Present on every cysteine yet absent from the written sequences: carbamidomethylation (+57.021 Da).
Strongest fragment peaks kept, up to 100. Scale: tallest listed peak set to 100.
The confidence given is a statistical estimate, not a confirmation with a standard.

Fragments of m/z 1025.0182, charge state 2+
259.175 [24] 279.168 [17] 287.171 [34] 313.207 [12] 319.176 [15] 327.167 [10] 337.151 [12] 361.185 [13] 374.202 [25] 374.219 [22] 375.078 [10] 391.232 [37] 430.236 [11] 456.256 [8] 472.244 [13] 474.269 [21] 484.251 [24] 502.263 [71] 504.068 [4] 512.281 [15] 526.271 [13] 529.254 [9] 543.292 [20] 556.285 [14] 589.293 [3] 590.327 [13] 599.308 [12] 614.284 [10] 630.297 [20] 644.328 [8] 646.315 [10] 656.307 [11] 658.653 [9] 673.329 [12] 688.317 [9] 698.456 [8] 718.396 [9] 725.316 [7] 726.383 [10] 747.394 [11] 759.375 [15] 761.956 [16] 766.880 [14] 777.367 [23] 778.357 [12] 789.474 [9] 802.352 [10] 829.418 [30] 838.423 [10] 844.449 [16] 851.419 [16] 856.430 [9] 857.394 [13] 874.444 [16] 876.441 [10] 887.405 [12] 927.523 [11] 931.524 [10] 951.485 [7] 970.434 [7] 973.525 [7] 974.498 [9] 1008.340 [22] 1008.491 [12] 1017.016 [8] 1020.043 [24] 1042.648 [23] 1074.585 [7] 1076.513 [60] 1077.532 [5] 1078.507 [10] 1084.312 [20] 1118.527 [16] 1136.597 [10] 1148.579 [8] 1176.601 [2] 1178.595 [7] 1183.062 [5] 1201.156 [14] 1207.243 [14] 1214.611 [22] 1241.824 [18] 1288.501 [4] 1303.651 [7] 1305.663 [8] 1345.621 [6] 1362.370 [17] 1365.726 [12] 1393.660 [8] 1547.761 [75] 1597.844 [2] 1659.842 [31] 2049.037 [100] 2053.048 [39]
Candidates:
* [Delta:H(2)C(2)]-FLSQPFQVAEVFTGHMGK	fairly confident, 85%
Mods: an acetaldehyde adduct on the N-terminus
Monoisotopic mass: 2048.0190 Da
Error: +1.4 ppm
Cleavages seen: 11 of 17
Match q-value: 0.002
From protein: ATP synthase F(1) complex catalytic subunit beta, mitochondrial (Atp5f1b, P56480)
Location: 463-480
Protein's organism: Mus musculus
Neutral mass: 2048.022 Da
Fragment ions: 259.175 [a2], 287.171 [b2], 374.202 [b3], 474.269 [a4], 484.251 [b4-18], 502.263 [b4], 529.254 [y5], 543.292 [int(PFQVA)], 599.308 [b5], 630.297 [y6], 759.375 [y7-18], 777.367 [y7], 829.418 [y15-18^2], 838.423 [y15^2], 856.430 [b7-18], 874.444 [b7], 876.441 [y8], 973.525 [b8], 1076.513 [y10], 1303.651 [y12], 1547.761 [y14]

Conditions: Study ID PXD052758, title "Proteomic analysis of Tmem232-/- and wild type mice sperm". The sample analysed here came from Mus musculus. Experimental condition: material: sperm from caudal epididymis; time: 8 weeks old; multiplexed genotypes: Tmem232 knockout and wild type. Proteolytic enzyme: trypsin. Note that the instrument was timsTOF Pro. These are deconvoluted peaks, so an ion of higher charge, the precursor included, can appear at its 1+ m/z.